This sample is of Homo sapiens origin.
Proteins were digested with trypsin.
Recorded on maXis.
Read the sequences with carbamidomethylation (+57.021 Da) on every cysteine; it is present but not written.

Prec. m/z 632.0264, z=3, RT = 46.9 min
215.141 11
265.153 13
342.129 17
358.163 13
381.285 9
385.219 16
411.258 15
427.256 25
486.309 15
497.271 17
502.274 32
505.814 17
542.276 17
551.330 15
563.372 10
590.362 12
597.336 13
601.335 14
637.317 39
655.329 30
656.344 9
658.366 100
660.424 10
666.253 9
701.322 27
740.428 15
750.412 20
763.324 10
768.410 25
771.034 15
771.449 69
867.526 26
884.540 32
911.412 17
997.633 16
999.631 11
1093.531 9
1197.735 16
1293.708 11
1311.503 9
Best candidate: EIPDEISILLLGVAHFK
Confidence in the match: 90%
Modified residues: none
Calculated mass: 1893.0612 Da
Error: -2.0 ppm
Protein's organism: Homo sapiens
Residues the ladder does not order: E1-I6, S7-I8, A14-K17
Ion assignments: 215.141 a_2 | 342.129 int. PDE | 358.163 int. DEI | 502.274 y_4 | 590.362 y_11-H2O++ | 601.335 y_5 | 655.329 int. PDEISI | 658.366 y_6 | 771.449 y_7 | 867.526 y_8-NH3 | 884.540 y_8 | 997.633 y_9 | 1197.735 y_11 | 1293.708 b_12